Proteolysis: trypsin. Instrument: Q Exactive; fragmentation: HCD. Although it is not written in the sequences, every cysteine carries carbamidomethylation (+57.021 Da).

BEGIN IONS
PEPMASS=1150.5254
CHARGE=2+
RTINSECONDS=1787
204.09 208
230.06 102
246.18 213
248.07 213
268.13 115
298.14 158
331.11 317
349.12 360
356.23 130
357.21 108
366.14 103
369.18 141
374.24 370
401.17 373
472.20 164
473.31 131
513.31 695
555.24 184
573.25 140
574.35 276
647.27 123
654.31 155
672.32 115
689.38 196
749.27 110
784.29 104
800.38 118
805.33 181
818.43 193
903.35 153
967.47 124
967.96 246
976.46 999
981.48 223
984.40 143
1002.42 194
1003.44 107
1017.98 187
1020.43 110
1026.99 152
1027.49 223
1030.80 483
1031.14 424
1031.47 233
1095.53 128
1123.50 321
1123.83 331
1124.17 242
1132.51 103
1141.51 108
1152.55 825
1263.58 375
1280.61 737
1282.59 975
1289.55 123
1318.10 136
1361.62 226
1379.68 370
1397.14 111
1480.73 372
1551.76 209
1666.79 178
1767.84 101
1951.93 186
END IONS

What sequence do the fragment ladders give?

The neutral mass calculated from the precursor m/z 1150.5254 and charge 2+ is 2299.036 Da.

y ladder from the C-terminus, baseline water + proton = 19.018:
y2 246.18: +227.16 = tentatively K + V, order unknown
y3 374.24: +128.06 = Q
y4 473.31: +99.07 = V
y5 574.35: +101.04 = T
y6 689.38: +115.03 = D
y7 818.43: +129.05 = E
y8 981.48: +163.05 = Y
y9 1095.53: +114.05 = N
y10 1152.55: +57.02 = G
y11 1280.61: +128.06 = Q
y12 1379.68: +99.07 = V
y13 1480.73: +101.05 = T
y14 1551.76: +71.03 = A
y15 1666.79: +115.03 = D
y16 1767.84: +101.05 = T
y18 1951.93: +184.09 = tentatively P + S, order unknown
The last y ion falls 348.11 short of MH+, which corresponds to an unread stretch

b ions, from the N-terminus, starting at a proton (1.007):
b2 248.07: +247.06 = tentatively C(+57.02) + S, order unknown
b3 349.12: +101.05 = T
b(n) 749.27: +400.15 = an unread stretch
b(n) 1020.43: +271.16 = an unread stretch

Together the steps give (247.06 Da)T(184.09 Da)TDATVQGNYEDTVQ(227.16 Da), with each open stretch written as its mass.

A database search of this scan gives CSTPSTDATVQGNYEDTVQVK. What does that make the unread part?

C(+57.02)S accounts for the 247.06 gap (calc. 247.063).
PS accounts for the 184.09 gap (calc. 184.085).
VK accounts for the 227.16 gap (calc. 227.163).
Total: 2299.027 Da calculated, 2299.036 Da from the precursor.

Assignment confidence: secure, 99%
Matched peaks: y18++ 976.46 | y10 1152.55 | y11 1280.61 | y11-NH3 1263.58 | int. PSTD 401.17 | y13 1480.73 | y3 374.24 | y12 1379.68 | b3 349.12 | b3-H2O 331.11 | y5 574.35 | y18-NH3++ 967.96 | y8 981.48 | y19++ iso1 1027.49 | y2 246.18 | b2 248.07 | y14 1551.76 | y6 689.38 | b10-H2O 1002.42 | y7 818.43 | y19-H2O++ 1017.98 | y18 1951.93 | y15 1666.79 | int. PSTDA 472.20 | b9-H2O 903.35 | y19++ 1026.99 | int. PSTDAT 573.25 | y4 473.31 | y3-H2O 356.23 | y9 1095.53 | y18-H2O++ 967.47 | b10 1020.43 | b7 749.27 | y3-NH3 357.21 | prec-H2O++ 1141.51 | b2-H2O 230.06 | y16 1767.84